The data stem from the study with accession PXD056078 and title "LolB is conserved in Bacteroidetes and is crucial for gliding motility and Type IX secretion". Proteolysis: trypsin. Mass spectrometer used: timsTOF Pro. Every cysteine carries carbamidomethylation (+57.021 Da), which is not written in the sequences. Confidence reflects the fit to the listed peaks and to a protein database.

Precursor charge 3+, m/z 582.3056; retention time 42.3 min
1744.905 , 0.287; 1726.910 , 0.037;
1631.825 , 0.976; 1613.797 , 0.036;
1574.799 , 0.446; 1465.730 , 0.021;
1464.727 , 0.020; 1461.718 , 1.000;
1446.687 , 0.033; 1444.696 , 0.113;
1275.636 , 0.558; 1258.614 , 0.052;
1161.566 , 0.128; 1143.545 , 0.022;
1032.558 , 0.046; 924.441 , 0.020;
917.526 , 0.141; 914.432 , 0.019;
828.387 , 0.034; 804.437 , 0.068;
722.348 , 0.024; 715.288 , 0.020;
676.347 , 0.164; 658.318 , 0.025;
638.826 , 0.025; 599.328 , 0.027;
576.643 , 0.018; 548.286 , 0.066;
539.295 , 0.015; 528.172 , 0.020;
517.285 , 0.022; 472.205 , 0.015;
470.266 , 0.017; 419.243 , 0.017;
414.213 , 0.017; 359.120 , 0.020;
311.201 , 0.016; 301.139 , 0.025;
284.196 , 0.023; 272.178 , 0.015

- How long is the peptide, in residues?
  Residue count: 14.

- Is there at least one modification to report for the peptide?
  Negative.

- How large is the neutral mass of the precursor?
  The expression (m/z − 1.00728) × 3 evaluates to 1743.895 Da.

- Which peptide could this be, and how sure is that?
  LGLWNEDLKQEIMR - confident

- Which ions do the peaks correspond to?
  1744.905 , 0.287 prec; 1726.910 , 0.037 ?;
1631.825 , 0.976 y13; 1613.797 , 0.036 y13-H2O;
1574.799 , 0.446 y12; 1465.730 , 0.021 ?;
1464.727 , 0.020 ?; 1461.718 , 1.000 y11;
1446.687 , 0.033 ?; 1444.696 , 0.113 y11-NH3;
1275.636 , 0.558 y10; 1258.614 , 0.052 y10-NH3;
1161.566 , 0.128 ?; 1143.545 , 0.022 ?;
1032.558 , 0.046 y8; 924.441 , 0.020 b8-NH3;
917.526 , 0.141 y7; 914.432 , 0.019 ?;
828.387 , 0.034 b7; 804.437 , 0.068 y6;
722.348 , 0.024 y11-H2O²⁺; 715.288 , 0.020 ?;
676.347 , 0.164 y5; 658.318 , 0.025 ?;
638.826 , 0.025 ?; 599.328 , 0.027 ?;
576.643 , 0.018 ?; 548.286 , 0.066 y4;
539.295 , 0.015 ?; 528.172 , 0.020 ?;
517.285 , 0.022 ?; 472.205 , 0.015 int. NEDL;
470.266 , 0.017 ?; 419.243 , 0.017 y3;
414.213 , 0.017 int. LWN; 359.120 , 0.020 int. NED;
311.201 , 0.016 ?; 301.139 , 0.025 ?;
284.196 , 0.023 b3; 272.178 , 0.015 ?

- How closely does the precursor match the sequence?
  Calculation gives m/z 582.3065, hence an error of -1.6 ppm.

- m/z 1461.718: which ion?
  You are looking at y11 at m/z 1461.718, which corresponds to the last 11 residues (WNEDLKQEIMR), charge 1+.

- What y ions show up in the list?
  y3, y4, y5, y6, y7, y8, y10, y11, y12 and y13.

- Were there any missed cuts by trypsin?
  After K9; 1 in total.